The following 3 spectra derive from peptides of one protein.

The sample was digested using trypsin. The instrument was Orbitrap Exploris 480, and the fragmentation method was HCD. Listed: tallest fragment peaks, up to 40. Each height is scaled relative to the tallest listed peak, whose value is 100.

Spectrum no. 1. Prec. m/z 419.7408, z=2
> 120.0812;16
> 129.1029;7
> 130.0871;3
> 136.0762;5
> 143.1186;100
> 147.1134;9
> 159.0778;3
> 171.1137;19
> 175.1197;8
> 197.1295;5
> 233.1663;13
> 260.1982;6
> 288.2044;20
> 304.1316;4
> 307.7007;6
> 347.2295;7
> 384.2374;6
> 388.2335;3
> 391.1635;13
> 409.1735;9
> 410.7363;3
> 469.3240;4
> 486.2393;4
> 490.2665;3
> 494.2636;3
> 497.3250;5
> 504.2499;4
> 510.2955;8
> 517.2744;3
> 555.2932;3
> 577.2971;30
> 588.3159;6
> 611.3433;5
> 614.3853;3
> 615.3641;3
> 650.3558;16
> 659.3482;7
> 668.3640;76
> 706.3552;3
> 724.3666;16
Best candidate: GLGTYSIK
Confidence in the match: very strong
Fragment assignments: y1 = 147.1134, y2 = 260.1982, y3 = 347.2295, y4 = 510.2955, y5 = 611.3433, y6 = 668.3640, b2 = 171.1137, y1-H2O = 129.1029, y1-NH3 = 130.0871, y6-H2O = 650.3558, a2 = 143.1186, precursor-H2O++ = 410.7363, int. GT = 159.0778, int. GTYS = 409.1735, imm. Y = 136.0762
Looks chimeric with: RLNITAADNLR, 3+, precursor 419.58. Ions: y1 = 175.1197, y2 = 288.2044, b3 = 384.2374, b4 = 497.3250, y4 = 517.2744, y5 = 588.3159, y6 = 659.3482

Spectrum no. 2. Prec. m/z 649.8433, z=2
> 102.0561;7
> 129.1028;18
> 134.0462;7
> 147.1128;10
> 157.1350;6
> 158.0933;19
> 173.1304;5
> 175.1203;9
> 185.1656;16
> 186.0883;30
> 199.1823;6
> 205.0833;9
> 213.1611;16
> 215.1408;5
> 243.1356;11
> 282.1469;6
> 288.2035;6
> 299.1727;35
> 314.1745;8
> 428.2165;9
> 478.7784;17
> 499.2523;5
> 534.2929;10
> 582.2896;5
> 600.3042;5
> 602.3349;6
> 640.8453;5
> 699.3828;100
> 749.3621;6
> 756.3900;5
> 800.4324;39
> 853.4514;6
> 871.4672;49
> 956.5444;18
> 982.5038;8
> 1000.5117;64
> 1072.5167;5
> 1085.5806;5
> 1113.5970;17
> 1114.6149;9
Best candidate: NALEATPAGGEIR
Confidence in the match: very strong
Fragment assignments: y1 = 175.1203, y2 = 288.2035, y6 = 602.3349, y7 = 699.3828, y8 = 800.4324, y9 = 871.4672, y10 = 1000.5117, y11 = 1113.5970, b2 = 186.0883, b3 = 299.1727, b4 = 428.2165, b5 = 499.2523, b6 = 600.3042, y9-H2O = 853.4514, y10-H2O = 982.5038, b3-NH3 = 282.1469, b6-H2O = 582.2896, a2 = 158.0933, int. LE-CO = 215.1408, int. LE = 243.1356, int. ALE = 314.1745, imm. E = 102.0561

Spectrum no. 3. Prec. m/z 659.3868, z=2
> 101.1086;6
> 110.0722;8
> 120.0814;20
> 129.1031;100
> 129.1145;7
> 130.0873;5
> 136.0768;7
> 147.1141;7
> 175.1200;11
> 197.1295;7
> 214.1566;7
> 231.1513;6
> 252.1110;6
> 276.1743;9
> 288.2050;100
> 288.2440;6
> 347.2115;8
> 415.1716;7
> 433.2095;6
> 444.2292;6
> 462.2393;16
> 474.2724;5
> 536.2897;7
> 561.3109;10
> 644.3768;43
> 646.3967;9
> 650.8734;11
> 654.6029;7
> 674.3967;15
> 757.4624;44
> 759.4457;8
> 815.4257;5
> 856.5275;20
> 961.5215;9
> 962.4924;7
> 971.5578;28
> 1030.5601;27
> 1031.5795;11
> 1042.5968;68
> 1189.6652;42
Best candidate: KFADVLGIADIR
Confidence in the match: very strong
Fragment assignments: y1 = 175.1200, y2 = 288.2050, y4 = 474.2724, y6 = 644.3768, y7 = 757.4624, y8 = 856.5275, y9 = 971.5578, y10 = 1042.5968, y11 = 1189.6652, b2 = 276.1743, b3 = 347.2115, b4 = 462.2393, b5 = 561.3109, b6 = 674.3967, b10 = 1030.5601, b4-H2O = 444.2292, a1 = 101.1086, a6 = 646.3967, precursor-NH3++ = 650.8734, int. FADV = 433.2095, imm. F = 120.0814, imm. R = 129.1145

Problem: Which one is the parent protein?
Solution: Sensor histidine kinase (C3Y92_04185, A0A4P6HH90, Solidesulfovibrio carbinolicus).

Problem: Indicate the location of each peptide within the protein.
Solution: KFADVLGIADIR (59-70), NALEATPAGGEIR (288-300), GLGTYSIK (341-348).

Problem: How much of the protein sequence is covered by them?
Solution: They account for 33 of the protein's 384 residues (9%).